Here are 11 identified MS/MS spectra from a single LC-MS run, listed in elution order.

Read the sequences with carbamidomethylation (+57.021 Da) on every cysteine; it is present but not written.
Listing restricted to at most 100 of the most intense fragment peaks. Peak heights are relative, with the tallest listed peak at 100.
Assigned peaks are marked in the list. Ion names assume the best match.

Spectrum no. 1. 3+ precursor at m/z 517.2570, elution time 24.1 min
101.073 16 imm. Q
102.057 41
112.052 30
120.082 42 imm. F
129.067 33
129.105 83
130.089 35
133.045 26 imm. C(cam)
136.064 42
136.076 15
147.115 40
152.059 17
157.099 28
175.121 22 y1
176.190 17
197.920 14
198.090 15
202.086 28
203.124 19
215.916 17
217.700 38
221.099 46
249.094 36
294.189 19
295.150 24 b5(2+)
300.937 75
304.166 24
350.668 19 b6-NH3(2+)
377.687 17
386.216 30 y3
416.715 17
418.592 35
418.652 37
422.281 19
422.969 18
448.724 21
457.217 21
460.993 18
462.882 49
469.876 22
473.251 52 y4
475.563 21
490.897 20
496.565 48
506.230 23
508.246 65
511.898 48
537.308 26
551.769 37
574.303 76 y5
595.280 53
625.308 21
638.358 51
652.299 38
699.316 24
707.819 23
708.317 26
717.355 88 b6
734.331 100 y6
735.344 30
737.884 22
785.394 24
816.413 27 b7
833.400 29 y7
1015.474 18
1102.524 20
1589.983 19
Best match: FRNNGQVCTSPNR (confident, 99%)

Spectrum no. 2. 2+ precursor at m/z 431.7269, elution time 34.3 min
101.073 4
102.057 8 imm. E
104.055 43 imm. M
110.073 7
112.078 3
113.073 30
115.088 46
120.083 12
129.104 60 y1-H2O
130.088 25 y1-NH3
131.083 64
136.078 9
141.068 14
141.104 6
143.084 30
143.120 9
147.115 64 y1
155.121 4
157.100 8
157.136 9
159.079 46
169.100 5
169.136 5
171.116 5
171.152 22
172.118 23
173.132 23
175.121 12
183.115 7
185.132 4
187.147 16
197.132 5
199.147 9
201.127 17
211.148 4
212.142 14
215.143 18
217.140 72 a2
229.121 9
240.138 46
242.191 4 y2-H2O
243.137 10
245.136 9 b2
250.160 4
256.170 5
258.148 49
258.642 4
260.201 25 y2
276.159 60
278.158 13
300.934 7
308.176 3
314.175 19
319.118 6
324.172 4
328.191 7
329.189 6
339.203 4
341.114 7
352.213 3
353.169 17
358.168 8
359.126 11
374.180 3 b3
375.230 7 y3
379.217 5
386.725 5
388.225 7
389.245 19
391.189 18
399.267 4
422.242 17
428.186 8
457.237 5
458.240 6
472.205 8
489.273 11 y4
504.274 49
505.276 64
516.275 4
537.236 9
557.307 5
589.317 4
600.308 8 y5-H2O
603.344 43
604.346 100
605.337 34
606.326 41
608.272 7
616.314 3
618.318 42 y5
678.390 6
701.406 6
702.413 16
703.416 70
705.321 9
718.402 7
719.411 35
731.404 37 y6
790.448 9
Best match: MLENDLK (confident, 99%)

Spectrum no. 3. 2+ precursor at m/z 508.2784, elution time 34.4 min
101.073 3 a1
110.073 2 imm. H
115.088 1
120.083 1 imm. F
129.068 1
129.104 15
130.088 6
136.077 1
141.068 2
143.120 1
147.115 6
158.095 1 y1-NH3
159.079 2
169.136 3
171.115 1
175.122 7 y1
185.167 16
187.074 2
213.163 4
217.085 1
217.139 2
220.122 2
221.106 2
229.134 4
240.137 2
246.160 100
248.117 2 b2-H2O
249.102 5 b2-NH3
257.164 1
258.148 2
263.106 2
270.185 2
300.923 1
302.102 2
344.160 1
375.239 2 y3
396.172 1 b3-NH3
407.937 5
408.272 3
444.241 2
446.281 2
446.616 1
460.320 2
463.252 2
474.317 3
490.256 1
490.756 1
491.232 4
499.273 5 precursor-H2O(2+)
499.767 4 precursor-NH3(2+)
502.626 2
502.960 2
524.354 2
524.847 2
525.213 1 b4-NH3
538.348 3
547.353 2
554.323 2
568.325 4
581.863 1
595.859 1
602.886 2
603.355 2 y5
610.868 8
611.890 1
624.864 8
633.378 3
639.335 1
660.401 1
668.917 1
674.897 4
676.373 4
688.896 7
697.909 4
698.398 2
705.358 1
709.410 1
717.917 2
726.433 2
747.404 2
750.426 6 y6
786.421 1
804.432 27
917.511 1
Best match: QHFEVLSR (probable, 90%)

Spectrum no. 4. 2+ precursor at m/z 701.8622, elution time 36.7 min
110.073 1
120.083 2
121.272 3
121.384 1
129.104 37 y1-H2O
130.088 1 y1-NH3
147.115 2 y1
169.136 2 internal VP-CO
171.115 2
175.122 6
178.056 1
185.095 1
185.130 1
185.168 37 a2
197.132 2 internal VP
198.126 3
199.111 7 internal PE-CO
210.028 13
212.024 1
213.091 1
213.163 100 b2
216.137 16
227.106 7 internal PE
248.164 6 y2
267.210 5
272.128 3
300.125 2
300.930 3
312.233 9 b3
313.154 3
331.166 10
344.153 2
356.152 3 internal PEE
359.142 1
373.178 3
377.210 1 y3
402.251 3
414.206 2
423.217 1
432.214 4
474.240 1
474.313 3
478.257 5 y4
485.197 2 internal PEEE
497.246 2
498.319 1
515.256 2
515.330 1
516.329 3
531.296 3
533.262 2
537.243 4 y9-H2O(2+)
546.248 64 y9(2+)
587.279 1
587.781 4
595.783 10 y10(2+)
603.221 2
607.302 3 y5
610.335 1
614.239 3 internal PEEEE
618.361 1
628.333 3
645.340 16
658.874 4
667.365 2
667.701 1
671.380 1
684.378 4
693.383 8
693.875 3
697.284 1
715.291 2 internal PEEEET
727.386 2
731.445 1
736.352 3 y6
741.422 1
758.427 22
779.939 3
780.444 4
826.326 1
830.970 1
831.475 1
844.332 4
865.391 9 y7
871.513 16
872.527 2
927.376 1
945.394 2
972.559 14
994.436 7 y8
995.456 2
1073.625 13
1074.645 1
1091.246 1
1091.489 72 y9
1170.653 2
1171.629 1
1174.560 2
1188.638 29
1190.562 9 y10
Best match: VLVPEEEETETK (confident, 99%)

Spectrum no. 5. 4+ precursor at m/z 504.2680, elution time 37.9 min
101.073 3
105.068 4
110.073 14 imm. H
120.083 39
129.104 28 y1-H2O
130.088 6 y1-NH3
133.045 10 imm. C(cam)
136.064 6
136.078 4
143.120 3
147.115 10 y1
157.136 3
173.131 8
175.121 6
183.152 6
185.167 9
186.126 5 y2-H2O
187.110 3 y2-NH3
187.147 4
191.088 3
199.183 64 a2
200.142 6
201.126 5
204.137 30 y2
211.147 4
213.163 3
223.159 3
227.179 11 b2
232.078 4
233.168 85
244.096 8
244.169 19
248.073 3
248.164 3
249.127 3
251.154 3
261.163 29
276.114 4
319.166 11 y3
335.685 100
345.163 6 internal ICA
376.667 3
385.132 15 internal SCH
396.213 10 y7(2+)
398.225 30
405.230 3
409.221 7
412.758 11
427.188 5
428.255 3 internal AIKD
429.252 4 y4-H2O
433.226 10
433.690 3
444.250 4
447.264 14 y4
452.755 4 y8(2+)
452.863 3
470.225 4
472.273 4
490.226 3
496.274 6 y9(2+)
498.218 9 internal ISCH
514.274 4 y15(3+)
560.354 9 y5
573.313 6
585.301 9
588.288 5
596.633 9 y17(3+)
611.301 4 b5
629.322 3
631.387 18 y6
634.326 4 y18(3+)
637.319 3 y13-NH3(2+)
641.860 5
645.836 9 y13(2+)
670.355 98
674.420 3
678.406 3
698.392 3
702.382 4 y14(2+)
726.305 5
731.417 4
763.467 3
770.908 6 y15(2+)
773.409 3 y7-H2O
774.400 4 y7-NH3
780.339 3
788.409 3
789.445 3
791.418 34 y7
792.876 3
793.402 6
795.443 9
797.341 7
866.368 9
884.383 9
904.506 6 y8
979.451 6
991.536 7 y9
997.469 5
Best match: IISCHIGNGASICAIKDGK (confident, 99%)

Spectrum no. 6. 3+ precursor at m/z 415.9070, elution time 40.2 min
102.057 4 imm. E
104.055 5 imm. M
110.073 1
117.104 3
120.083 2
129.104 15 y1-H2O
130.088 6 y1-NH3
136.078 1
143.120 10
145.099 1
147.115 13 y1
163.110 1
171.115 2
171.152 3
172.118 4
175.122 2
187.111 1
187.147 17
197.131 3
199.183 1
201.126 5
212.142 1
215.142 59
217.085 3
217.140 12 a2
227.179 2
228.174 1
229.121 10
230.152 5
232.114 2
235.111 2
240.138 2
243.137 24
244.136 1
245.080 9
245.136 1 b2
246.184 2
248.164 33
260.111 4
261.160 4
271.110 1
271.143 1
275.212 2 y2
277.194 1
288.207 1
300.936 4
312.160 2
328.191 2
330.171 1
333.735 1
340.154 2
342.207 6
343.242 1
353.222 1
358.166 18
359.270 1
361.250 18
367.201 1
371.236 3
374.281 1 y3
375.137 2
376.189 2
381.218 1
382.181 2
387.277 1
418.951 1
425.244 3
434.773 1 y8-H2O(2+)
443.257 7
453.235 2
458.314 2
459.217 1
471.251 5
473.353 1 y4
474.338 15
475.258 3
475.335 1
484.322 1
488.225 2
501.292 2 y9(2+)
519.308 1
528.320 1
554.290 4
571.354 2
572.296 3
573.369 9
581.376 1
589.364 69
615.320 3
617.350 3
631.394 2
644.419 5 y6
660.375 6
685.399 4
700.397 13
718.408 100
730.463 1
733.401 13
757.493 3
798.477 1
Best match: MIDEIGNVVKK (probable, 90%)

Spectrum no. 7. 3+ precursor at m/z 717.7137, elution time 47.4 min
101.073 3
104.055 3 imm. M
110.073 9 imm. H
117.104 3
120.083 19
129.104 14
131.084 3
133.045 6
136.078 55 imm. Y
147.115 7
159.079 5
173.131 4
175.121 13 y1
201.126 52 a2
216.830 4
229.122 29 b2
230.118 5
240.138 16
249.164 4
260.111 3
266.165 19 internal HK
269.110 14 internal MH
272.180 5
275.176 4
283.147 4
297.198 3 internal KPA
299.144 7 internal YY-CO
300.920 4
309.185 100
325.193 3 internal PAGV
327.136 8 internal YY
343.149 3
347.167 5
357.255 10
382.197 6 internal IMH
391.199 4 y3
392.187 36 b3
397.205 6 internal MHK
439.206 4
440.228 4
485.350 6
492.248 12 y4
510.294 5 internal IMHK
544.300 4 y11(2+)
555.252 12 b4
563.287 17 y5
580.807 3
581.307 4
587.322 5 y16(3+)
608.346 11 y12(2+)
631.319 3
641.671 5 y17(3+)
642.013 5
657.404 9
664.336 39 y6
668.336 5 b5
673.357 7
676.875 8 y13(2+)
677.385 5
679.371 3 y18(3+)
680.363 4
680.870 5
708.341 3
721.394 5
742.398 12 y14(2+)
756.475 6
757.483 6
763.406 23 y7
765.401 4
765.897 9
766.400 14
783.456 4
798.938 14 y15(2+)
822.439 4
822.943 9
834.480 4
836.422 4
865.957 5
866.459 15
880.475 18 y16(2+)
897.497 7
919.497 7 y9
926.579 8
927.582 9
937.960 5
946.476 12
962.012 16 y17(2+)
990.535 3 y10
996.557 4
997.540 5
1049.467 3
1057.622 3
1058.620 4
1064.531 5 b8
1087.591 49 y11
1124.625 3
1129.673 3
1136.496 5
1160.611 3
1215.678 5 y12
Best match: DLYYIMHKPAGVVTATTDR (confident, 99%)
Likely co-fragmented peptide: GTVCSLGDNDAMGLVGDKPLK, 3+, precursor 716.36. Ions: y1 147.115, b2 159.079, y3 357.255, y4 485.350, y6 657.404, y7 756.475, y9 926.579, y10 1057.622

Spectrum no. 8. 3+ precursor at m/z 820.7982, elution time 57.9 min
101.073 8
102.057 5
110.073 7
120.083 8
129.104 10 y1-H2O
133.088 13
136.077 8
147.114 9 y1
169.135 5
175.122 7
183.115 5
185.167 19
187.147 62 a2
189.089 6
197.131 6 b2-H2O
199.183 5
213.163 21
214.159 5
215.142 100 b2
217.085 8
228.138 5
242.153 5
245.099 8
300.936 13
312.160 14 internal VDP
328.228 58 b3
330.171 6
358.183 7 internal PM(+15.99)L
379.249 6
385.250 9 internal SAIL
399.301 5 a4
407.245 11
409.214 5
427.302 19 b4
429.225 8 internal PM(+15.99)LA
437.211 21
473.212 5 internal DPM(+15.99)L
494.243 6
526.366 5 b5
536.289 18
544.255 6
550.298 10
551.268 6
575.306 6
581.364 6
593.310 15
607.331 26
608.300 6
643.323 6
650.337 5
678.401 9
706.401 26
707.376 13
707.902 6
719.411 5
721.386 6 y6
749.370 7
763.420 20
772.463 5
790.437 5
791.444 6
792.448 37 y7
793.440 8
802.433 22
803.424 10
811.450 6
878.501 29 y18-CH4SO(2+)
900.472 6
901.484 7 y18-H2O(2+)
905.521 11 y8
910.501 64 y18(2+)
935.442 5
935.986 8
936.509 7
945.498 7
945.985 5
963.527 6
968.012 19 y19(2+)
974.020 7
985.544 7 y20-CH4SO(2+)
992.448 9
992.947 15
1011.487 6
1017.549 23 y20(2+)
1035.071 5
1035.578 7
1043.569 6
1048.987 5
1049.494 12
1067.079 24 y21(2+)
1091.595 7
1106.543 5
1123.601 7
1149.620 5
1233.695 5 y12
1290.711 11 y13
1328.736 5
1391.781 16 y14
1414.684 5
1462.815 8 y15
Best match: TLIVVDPM(+15.99)LATGGSAILAM(+15.99)DALKK (confident, 99%)

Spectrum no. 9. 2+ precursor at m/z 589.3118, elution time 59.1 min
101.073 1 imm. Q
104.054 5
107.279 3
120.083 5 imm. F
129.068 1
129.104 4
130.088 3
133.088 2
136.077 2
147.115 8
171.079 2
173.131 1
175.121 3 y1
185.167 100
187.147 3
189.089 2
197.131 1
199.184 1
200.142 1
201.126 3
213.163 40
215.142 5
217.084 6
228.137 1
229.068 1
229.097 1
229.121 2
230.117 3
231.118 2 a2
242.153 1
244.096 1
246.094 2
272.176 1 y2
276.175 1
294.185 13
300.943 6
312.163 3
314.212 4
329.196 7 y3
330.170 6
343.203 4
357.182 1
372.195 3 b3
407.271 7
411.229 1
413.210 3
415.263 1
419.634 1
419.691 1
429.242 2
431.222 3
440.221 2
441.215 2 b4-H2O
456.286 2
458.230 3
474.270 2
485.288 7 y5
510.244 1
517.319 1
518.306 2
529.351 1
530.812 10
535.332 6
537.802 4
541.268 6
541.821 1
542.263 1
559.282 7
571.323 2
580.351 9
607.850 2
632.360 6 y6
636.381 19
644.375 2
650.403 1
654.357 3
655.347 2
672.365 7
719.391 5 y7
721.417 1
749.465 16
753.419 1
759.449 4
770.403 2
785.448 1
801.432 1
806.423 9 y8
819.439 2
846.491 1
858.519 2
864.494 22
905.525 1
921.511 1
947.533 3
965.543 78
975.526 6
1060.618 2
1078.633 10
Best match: (-17.03)-QFISSFGVGPR (probable, 90%)
Likely co-fragmented peptide: VLTDLTQIFK, 2+, precursor 589.35. Ions: y1 147.115, b2 213.163, y2 294.185, b3 314.212, y3 407.271, b4 429.242, y4 535.332, y5 636.381, y6 749.465, y7 864.494, y8 965.543, y9 1078.633

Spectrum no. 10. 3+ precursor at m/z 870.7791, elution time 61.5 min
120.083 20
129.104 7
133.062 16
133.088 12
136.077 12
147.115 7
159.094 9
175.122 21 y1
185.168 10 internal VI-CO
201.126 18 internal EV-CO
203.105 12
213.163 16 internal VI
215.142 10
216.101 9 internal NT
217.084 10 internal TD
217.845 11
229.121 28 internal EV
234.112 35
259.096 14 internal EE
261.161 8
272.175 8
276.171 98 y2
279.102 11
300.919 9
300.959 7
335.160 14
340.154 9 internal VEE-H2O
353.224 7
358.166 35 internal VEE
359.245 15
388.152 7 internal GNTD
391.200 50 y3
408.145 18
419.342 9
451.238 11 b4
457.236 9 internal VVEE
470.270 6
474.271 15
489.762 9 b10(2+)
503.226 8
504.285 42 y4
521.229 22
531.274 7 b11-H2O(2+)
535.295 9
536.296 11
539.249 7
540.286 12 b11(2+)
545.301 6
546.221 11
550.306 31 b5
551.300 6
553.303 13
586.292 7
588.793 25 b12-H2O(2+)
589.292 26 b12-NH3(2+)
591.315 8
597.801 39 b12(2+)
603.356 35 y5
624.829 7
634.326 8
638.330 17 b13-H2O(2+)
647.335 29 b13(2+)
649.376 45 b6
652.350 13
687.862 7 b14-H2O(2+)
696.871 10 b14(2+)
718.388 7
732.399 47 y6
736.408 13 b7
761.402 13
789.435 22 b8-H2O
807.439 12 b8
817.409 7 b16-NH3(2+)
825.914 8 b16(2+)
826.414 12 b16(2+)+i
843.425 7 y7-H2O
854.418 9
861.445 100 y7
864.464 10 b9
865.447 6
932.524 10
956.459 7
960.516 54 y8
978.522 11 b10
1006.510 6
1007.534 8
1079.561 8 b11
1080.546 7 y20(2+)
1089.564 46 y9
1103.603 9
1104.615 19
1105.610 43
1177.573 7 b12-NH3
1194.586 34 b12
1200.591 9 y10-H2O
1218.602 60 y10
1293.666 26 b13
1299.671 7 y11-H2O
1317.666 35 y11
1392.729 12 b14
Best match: AIHEVVSAGNTDVVEEVEEVIDTR (confident, 99%)

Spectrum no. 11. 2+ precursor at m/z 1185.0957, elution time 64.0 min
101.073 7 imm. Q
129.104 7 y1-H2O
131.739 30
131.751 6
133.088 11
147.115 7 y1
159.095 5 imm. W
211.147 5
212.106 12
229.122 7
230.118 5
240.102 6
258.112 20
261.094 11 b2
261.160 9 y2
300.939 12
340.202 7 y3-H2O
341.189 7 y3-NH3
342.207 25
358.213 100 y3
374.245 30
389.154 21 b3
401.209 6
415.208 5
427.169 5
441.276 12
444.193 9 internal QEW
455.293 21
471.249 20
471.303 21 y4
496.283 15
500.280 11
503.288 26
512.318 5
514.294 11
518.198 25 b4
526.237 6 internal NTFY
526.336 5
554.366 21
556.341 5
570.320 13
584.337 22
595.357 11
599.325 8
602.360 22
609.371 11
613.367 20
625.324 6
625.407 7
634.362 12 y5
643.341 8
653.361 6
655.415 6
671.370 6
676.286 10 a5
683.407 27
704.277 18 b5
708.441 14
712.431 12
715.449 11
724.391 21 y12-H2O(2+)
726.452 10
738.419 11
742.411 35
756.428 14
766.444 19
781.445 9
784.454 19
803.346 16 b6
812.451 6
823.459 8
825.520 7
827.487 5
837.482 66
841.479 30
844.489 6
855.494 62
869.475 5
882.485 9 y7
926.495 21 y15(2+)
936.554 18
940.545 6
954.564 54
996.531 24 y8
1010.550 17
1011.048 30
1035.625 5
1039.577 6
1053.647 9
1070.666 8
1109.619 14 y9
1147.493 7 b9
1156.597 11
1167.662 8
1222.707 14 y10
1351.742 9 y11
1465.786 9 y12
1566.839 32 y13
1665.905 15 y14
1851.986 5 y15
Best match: MEQEWVTNELINTFYLPNK (confident, 99%)

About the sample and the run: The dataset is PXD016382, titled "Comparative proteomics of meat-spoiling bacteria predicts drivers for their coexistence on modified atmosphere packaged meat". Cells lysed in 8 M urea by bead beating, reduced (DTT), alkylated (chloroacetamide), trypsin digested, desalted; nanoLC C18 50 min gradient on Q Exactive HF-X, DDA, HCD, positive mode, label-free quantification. The sample: material: bacterial cells; medium: meat simulation medium; time: exponential growth phase. Protease used: trypsin. Instrument: Q Exactive HF-X, HCD.